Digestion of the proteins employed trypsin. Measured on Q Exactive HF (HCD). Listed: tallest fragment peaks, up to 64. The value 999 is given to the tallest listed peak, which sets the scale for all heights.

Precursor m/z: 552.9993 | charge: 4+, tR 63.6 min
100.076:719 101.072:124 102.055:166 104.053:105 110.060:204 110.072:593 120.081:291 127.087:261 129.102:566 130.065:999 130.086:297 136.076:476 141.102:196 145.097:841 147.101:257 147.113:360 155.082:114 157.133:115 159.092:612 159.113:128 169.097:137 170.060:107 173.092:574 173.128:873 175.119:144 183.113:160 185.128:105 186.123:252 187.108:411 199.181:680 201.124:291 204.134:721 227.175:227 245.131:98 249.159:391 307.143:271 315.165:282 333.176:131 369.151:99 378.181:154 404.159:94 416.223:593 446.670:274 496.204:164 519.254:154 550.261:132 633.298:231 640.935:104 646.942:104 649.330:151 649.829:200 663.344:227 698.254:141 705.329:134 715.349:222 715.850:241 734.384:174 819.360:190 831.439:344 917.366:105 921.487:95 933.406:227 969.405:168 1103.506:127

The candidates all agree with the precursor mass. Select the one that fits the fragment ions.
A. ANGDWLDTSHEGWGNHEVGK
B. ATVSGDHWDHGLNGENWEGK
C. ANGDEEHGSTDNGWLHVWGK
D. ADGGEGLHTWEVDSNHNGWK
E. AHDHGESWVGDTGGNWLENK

B, which is ATVSGDHWDHGLNGENWEGK. Matched b and y ion counts: 2 for A, 10 for B, 2 for C, 2 for D and 1 for E.

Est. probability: 99%
Fragment annotation: imm E = 102.06, imm H = 110.07, y1-H2O = 129.10, y1-NH3 = 130.09, a2 = 145.10, y1 = 147.11, b2-H2O = 155.08, imm W = 159.09, b2 = 173.09, y2-H2O = 186.12, y2-NH3 = 187.11, y2 = 204.13, y3-H2O = 315.17, y3 = 333.18, y4 = 519.25, y5 = 633.30, y7 = 819.36, y8 = 933.41, b9 = 969.41, y10 = 1103.51